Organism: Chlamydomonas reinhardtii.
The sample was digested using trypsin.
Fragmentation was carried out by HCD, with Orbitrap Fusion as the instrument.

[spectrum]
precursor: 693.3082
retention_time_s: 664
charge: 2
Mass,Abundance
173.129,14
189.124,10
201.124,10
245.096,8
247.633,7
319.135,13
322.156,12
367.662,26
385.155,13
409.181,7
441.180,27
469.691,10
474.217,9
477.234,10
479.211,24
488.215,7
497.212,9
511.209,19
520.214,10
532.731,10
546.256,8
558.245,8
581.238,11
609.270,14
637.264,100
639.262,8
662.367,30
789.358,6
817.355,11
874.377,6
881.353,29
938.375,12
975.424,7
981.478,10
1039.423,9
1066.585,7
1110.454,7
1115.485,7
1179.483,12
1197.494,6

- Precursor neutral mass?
  That works out to 1384.602 Da: (m/z − 1.00728) × 2.

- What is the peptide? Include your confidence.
  (tmt)-SC(cam)C(cam)PM(ox)GTASLG, probability 99%

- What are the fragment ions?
  * 189.124 = y2
* 477.234 = b2
* 609.270 = a3
* 637.264 = b3
* 817.355 = b5-64
* 874.377 = b6-64
* 881.353 = b5
* 938.375 = b6
* 975.424 = b7-64
* 1039.423 = b7
* 1110.454 = b8
* 1179.483 = b9-18
* 1197.494 = b9

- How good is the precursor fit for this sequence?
  Against the calculated m/z of 693.3067, the error is +2.2 ppm.

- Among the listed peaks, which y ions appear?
  y2.

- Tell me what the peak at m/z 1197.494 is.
  The identity of the m/z 1197.494 peak is b9: the first 9 residues (SCCPMGTAS), charge 1+.